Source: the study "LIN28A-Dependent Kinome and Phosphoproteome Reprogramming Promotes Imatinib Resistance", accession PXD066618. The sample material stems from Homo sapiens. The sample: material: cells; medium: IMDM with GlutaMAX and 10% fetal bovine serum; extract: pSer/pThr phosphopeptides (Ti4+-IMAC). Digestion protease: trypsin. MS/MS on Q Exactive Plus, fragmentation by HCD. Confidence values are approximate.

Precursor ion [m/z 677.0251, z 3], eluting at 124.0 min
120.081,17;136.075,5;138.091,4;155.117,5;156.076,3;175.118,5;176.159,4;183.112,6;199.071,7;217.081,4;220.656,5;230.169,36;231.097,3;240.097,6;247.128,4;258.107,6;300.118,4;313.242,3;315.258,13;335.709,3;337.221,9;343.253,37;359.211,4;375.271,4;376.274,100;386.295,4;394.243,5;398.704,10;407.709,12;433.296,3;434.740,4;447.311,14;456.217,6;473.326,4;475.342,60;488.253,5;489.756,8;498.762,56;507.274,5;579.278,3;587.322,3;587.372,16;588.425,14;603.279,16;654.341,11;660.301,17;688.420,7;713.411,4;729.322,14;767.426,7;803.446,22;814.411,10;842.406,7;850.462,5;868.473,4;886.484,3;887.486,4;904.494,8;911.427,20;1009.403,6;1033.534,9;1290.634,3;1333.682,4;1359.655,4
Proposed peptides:
#1 (+229.16)-LPFTDTEQEC(+47.98)LVK(+229.16) 0.90
Mods: a TMT 6/10/11-plex tag on the N-terminus, trioxidation on C10 and a TMT 6/10/11-plex tag on K13; Theoretical neutral mass: 2028.0491 Da; Precursor mass error: +2.2 ppm; Share of listed intensity explained: 61%; Protein match: Protein ELYS (AHCTF1, Q8WYP5); Residues: 928-940; Taxon: Homo sapiens; Measured neutral mass: 2028.053 Da
Peak identities:
120.081,17 (immonium F);136.075,5 (?);138.091,4 (?);155.117,5 (?);156.076,3 (?);175.118,5 (?);176.159,4 (?);183.112,6 (?);199.071,7 (int(TD-18));217.081,4 (int(TD));220.656,5 (?);230.169,36 (intact tag);231.097,3 (int(TE));240.097,6 (int(EQ-18));247.128,4 (?);258.107,6 (int(EQ));300.118,4 (?);313.242,3 (?);315.258,13 (a1);335.709,3 (?);337.221,9 (?);343.253,37 (b1);359.211,4 (?);375.271,4 (?);376.274,100 (y1);386.295,4 (?);394.243,5 (?);398.704,10 (?);407.709,12 (?);433.296,3 (?);434.740,4 (?);447.311,14 (?);456.217,6 (?);473.326,4 (?);475.342,60 (y2);488.253,5 (?);489.756,8 (y6-18^2);498.762,56 (y6^2);507.274,5 (?);579.278,3 (?);587.322,3 (?);587.372,16 (b3);588.425,14 (y3);603.279,16 (?);654.341,11 (?);660.301,17 (?);688.420,7 (b4);713.411,4 (?);729.322,14 (?);767.426,7 (?);803.446,22 (b5);814.411,10 (?);842.406,7 (?);850.462,5 (?);868.473,4 (?);886.484,3 (b6-18);887.486,4 (?);904.494,8 (b6);911.427,20 (?);1009.403,6 (?);1033.534,9 (b7);1290.634,3 (b9);1333.682,4 (?);1359.655,4 (?)